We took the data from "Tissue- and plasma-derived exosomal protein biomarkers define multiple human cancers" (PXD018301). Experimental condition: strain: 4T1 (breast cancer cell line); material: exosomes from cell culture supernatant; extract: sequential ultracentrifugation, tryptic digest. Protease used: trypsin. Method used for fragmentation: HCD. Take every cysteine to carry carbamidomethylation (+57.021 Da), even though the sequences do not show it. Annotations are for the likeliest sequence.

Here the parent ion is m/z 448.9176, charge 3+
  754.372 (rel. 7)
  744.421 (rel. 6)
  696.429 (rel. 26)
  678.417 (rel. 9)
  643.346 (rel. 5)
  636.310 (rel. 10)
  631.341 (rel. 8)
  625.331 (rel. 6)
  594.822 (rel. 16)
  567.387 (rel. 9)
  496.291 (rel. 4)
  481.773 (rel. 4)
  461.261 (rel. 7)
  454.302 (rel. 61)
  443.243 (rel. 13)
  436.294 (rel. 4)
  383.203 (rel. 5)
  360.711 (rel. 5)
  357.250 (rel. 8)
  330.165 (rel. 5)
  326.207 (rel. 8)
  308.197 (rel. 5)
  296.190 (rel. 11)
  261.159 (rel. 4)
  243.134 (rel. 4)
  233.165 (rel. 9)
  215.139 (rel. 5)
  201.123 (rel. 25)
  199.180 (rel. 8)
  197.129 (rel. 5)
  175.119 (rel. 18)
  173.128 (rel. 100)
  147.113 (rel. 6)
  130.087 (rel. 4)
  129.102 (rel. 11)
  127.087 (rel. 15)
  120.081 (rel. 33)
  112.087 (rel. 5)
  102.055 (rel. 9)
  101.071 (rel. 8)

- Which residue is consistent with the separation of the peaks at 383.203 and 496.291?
  A gap of 113.088 fits leucine or isoleucine (L/I), residue mass 113.084.

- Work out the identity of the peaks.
  120.08 is imm(F) | 175.12 is y1 | 594.82 is y9++ | 443.24 is parent-NH3+++ | 296.19 is y4++ | 102.06 is imm(E) | 461.26 is y3-NH3 | 754.37 is b6 | 625.33 is b5 | 360.71 is y5++ | 112.09 is imm(R-NH3) | 383.20 is b3 | 481.77 is y7++ | 496.29 is b4

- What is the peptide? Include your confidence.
  RPELEEIFRR 99%

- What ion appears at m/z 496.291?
  m/z 496.291 = b4; the first 4 residues (RPEL), charge 1+.

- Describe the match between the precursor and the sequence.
  With a calculated m/z of 448.9176, the error comes to 0.0 ppm.

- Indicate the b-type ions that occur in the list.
  b3, b4, b5 and b6.

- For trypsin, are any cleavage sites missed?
  1 missed, following R9.